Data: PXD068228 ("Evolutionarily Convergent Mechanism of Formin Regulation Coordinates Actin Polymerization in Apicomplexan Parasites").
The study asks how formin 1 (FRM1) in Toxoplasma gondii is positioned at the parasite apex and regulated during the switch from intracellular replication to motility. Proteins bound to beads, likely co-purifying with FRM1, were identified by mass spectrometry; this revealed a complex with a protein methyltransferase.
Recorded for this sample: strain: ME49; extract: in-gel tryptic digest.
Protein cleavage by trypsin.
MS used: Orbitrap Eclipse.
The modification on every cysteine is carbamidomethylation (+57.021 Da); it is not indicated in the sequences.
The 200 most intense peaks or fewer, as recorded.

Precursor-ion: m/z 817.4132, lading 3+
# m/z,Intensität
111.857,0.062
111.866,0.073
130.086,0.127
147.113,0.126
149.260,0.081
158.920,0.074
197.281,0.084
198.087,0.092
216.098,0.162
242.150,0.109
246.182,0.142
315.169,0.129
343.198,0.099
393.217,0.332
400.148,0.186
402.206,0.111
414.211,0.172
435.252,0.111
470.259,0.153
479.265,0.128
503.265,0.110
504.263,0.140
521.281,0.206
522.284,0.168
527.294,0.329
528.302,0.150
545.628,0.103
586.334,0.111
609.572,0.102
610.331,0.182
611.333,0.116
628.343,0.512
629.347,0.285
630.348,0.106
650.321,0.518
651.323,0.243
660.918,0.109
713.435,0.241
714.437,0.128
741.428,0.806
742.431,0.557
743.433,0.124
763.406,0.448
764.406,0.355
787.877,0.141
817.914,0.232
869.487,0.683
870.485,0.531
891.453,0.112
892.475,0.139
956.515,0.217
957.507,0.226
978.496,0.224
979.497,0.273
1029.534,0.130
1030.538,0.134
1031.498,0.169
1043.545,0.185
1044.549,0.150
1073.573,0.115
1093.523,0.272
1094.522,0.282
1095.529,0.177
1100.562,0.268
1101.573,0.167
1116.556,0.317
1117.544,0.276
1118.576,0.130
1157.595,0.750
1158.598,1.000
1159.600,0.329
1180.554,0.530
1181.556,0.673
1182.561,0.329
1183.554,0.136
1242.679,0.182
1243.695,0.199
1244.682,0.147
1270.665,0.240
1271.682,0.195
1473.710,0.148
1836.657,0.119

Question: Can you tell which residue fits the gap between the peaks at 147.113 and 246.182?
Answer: The step is 99.069; valine (V) has residue mass 99.068 and matches it.

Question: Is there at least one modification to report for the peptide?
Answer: Yes, the following: oxidation on M20.

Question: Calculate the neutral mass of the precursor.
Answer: 2449.218 Da, found by subtracting 1.00728 from the m/z and multiplying the difference by 3.

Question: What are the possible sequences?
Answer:
#1 RQEITIQSSGGLSDSQIEQM[Oxidation]VK (prob. 99%)

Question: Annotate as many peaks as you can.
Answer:
1158.598 b11 iso1
741.428 b6
1157.595 b11
869.487 b7
1181.556 y10 iso1
742.431 b6 iso1
870.485 b7 iso1
1180.554 y10
650.321 y5
628.343 b5
763.406 y6
764.406 y6 iso1
393.217 y3
1159.600 b11 iso2
1182.561 y10 iso2
527.294 b4
1116.556 y10-CH4SO
629.347 b5 iso1
1094.522 b20-NH3++
979.497 y8 iso1
1093.523 y9
1100.562 b10
651.323 y5 iso1
713.435 a6
1270.665 b12
978.496 y8
956.515 b8
521.281 y4
1043.545 b9
1242.679 a12
610.331 b5-H2O
414.211 b3
1101.573 b10 iso1
216.098 internal QS
528.302 b4 iso1
1044.549 b9 iso1
246.182 y2
1183.554 y10 iso3
315.169 internal SGGL
714.437 a6 iso1
130.086 y1-NH3
147.113 y1
743.433 b6 iso2
611.333 b5-H2O iso1
891.453 y7
435.252 b7++
503.265 y4-H2O
242.150 internal IQ
630.348 b5 iso2
343.198 internal TIQ
198.087 internal QS-H2O

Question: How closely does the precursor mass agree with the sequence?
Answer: Taking 817.4112 as the calculated m/z, the error equals +2.4 ppm.